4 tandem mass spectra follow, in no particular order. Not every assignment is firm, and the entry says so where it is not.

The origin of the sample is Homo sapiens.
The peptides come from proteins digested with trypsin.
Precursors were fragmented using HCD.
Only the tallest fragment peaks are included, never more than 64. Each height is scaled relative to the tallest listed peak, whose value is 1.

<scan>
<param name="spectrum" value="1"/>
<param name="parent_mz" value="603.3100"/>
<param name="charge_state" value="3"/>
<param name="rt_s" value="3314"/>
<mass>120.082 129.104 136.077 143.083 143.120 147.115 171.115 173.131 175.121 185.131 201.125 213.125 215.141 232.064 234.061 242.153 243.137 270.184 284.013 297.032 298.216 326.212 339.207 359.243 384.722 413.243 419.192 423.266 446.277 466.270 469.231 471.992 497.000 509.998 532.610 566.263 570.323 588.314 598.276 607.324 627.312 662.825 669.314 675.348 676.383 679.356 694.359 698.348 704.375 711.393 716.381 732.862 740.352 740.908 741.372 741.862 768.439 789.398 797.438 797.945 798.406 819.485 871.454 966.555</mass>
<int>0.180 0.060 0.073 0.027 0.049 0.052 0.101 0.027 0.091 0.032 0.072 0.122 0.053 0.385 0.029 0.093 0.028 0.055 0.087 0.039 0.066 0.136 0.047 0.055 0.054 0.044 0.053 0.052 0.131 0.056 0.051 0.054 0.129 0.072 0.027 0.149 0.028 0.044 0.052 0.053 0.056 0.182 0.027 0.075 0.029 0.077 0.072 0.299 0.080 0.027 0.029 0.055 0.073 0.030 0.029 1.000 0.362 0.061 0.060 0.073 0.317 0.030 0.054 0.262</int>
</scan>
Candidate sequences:
- (ac)-GIISAADRLEAAEMYR (prob. 99%)
Share of listed intensity explained: 48%
Taxon: Homo sapiens
Residues whose order the peaks leave open: G1-I2, D7-E10, M14-Y15
Fragment matches:
m/z 741.862: y13(2+)
m/z 798.406: y14(2+)
m/z 698.348: y12(2+)
m/z 662.825: y11(2+)
m/z 326.212: b3
m/z 213.125: b2
m/z 175.121: y1
m/z 740.352: y6
m/z 136.077: imm Y
m/z 201.125: int IS
m/z 298.216: a3
m/z 789.398: y14-18(2+)
m/z 627.312: y10(2+)
m/z 466.270: b5-18
m/z 732.862: y13-18(2+)
m/z 215.141: int LE-28
m/z 598.276: y4
m/z 469.231: y3
m/z 413.243: b4
m/z 185.131: a2
m/z 243.137: int LE
m/z 570.323: b11(2+)
m/z 669.314: y5
m/z 143.083: int AA
m/z 532.610: y14(3+)
m/z 173.131: int IS-28

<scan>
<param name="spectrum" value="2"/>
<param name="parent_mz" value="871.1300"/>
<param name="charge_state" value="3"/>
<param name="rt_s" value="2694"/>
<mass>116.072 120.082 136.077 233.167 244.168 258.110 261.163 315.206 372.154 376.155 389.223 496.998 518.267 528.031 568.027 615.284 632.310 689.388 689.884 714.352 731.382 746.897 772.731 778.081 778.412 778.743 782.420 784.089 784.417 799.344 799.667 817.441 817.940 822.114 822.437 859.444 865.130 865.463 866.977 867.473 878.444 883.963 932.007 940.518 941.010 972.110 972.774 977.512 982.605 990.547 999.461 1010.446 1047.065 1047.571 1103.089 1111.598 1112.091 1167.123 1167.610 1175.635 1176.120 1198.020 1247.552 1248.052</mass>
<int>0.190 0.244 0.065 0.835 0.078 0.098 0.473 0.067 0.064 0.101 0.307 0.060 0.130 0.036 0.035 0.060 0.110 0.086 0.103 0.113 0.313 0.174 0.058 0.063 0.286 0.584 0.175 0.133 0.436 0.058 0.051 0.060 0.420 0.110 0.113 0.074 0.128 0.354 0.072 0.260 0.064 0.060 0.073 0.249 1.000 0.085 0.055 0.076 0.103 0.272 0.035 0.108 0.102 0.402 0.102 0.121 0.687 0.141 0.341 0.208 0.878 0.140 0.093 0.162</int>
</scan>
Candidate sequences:
- FIQENVFVAANHN(deam)GSPLSIKEAPK (prob. 60%)
- FIQENVFVAAN(deam)HNGSPLSIKEAPK (prob. 40%)
Taxon: Homo sapiens
Fragment matches (first sequence):
m/z 941.010: y18(2+)
m/z 1176.120: y22(2+)
m/z 233.167: a2
m/z 1112.091: y21(2+)
m/z 261.163: b2
m/z 784.417: y22(3+)
m/z 817.940: y16(2+)
m/z 1047.571: y20(2+)
m/z 865.463: precursor-17(3+)
m/z 1167.610: y22-17(2+)
m/z 731.382: b6
m/z 389.223: b3
m/z 990.547: y19(2+)
m/z 867.473: y17(2+)
m/z 120.082: imm F
m/z 782.420: y15(2+)
m/z 746.897: y14(2+)
m/z 518.267: b4
m/z 865.130: precursor-18(3+)
m/z 714.352: b6-17
m/z 632.310: b5
m/z 822.114: y23(3+)
m/z 689.884: y13(2+)
m/z 982.605: y9
m/z 1103.089: y21-18(2+)
m/z 258.110: int QE
m/z 244.168: y2
m/z 977.512: b8
m/z 932.007: y18-18(2+)
m/z 315.206: y3
m/z 372.154: int QEN
m/z 878.444: b7
m/z 615.284: b5-17

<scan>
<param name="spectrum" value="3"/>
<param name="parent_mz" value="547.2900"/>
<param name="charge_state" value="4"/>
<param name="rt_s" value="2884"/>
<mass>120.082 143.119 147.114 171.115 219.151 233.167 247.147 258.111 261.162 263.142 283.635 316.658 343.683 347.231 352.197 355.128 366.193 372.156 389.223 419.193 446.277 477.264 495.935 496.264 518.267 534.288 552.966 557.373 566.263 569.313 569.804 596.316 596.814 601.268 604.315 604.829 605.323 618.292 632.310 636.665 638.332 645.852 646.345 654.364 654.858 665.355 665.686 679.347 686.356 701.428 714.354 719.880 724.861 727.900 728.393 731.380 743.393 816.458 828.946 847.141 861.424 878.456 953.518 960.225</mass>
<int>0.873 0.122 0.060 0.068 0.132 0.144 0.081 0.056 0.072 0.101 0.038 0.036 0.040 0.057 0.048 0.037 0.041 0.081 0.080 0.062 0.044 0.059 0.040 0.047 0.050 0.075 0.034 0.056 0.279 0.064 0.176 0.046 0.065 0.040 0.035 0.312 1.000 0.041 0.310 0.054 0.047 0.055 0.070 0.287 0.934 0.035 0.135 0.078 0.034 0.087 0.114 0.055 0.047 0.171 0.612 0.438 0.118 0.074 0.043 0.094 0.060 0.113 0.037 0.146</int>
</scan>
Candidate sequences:
- FIQENVFVAANHN(deam)GSPLSIK (prob. 99%)
Share of listed intensity explained: 71%
Taxon: Homo sapiens
Residues whose order the peaks leave open: F1-I2, G14-S15, P16-L17, S18-I19
Fragment matches:
m/z 605.323: y12(2+)
m/z 654.858: y13(2+)
m/z 120.082: imm F
m/z 728.393: y14(2+)
m/z 731.380: b6
m/z 632.310: b5
m/z 569.804: y11(2+)
m/z 233.167: a2
m/z 219.151: int VF-28
m/z 143.119: int VA-28
m/z 714.354: b6-17
m/z 878.456: b7
m/z 701.428: y7
m/z 247.147: int VF
m/z 372.156: int QEN
m/z 389.223: b3
m/z 534.288: y10(2+)
m/z 816.458: y8
m/z 261.162: b2
m/z 646.345: y13-17(2+)
m/z 171.115: int VA
m/z 596.814: y12-17(2+)
m/z 147.114: y1
m/z 861.424: b7-17
m/z 477.264: y9(2+)
m/z 347.231: y3
m/z 557.373: y5
m/z 258.111: int QE
m/z 719.880: y14-17(2+)
m/z 645.852: y13-18(2+)
m/z 518.267: b4
m/z 596.316: y12-18(2+)
m/z 953.518: y9
m/z 604.315: a5

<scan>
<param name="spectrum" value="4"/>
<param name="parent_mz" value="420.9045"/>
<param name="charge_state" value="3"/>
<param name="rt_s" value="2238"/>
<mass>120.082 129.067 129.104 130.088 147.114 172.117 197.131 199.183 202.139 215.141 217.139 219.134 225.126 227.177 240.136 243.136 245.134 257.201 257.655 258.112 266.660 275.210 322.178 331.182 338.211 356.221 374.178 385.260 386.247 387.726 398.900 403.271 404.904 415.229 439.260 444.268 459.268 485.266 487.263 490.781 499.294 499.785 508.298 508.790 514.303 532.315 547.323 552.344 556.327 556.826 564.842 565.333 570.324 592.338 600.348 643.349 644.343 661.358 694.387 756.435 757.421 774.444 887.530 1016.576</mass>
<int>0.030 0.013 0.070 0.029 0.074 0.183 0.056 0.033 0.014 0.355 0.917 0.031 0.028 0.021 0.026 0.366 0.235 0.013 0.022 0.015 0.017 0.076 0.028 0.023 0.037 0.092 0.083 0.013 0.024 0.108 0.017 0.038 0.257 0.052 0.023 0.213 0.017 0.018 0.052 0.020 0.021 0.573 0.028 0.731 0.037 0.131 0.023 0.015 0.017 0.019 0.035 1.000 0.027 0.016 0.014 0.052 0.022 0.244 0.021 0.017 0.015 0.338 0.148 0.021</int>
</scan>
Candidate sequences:
- MLEILEQ(deam)QKK (prob. 99%)
Share of listed intensity explained: 88%
Taxon: Homo sapiens
Residues whose order the peaks leave open: none
Fragment matches:
m/z 565.333: y9(2+)
m/z 217.139: a2
m/z 508.790: y8(2+)
m/z 499.785: y8-18(2+)
m/z 243.136: int LE
m/z 215.141: int LE-28
m/z 774.444: y6
m/z 661.358: y5
m/z 245.134: b2
m/z 444.268: y7(2+)
m/z 887.530: y7
m/z 532.315: y4
m/z 387.726: y6(2+)
m/z 356.221: int LEI
m/z 374.178: b3
m/z 275.210: y2
m/z 147.114: y1
m/z 129.104: y1-18
m/z 487.263: b4
m/z 415.229: precursor-17(3+)
m/z 643.349: y5-18
m/z 403.271: y3
m/z 338.211: int LEI-18
m/z 514.303: y4-18
m/z 199.183: int IL-28
m/z 130.088: y1-17
m/z 322.178: y5-18(2+)
m/z 225.126: int LE-18
m/z 386.247: y3-17
m/z 331.182: y5(2+)
m/z 1016.576: y8
m/z 227.177: int IL
m/z 556.826: y9-18(2+) isotope
m/z 485.266: int EILE
m/z 556.327: y9-18(2+)
m/z 756.435: y6-18
m/z 266.660: y4(2+)
m/z 459.268: a4
m/z 258.112: int Q(deam)Q
m/z 757.421: y6-17
m/z 600.348: b5
m/z 202.139: y3(2+)
m/z 385.260: y3-18
m/z 257.201: y2-18